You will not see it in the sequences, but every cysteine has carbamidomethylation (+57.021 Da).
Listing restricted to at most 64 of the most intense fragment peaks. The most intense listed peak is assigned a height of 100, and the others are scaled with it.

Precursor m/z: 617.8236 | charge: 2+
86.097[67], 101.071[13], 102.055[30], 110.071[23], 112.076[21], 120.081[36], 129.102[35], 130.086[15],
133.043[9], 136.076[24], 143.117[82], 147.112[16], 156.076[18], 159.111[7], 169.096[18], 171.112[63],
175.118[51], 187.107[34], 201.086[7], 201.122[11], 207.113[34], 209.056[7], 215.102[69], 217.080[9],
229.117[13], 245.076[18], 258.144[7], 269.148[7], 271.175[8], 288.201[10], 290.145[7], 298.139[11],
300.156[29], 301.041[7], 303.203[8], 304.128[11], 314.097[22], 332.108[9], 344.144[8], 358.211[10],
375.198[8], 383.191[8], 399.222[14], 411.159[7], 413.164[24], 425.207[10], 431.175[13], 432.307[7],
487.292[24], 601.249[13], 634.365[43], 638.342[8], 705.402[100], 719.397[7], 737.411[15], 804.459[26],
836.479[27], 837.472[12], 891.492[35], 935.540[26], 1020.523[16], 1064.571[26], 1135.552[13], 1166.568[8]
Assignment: VDESVAFAQLR
Certainty: 99%
Could also be: n/a
Formula: C54H87N15O18
Mass error: -2.2 ppm
Intensity explained: 60%
Backbone bonds with an ion: 9 of 10
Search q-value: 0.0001
Source protein: Outer membrane lipoprotein, Slp family (NITMOv2_2658, A0A0K2GDN9)
Measured neutral mass: 1233.633 Da
Order not fixed by the main ion series: A8-Q9
Ions assigned: {"705.402": "y6", "143.117": "VA-CO internal", "215.102": "b2", "86.097": "imm L/I", "171.112": "VA internal", "175.118": "y1", "634.365": "y5", "120.081": "imm F", "891.492": "y8", "187.107": "a2", "102.055": "imm E", "804.459": "y7", "413.164": "b4-H2O", "487.292": "y4", "314.097": "DES-H2O internal", "245.076": "DE internal", "1020.523": "y9", "101.071": "imm Q", "1135.552": "y10", "431.175": "b4", "288.201": "y2", "332.108": "DES internal", "217.080": "ES internal", "271.175": "y2-NH3", "344.144": "b3", "258.144": "SVA internal"}

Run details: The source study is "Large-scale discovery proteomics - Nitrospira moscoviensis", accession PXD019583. The sample comes from Nitrospira moscoviensis. Recorded for this sample: run type: fraction series; strain: M-1; genome: NZ_CP011801.1; material: cells; medium: NOB mineral salts medium with nitrite; setting: membrane bioreactor, steady state; extract: soluble protein fraction, high pH reversed-phase fractionated; fraction: high pH fraction 4. The proteins underwent trypsin digestion. The peptides were measured on Q Exactive.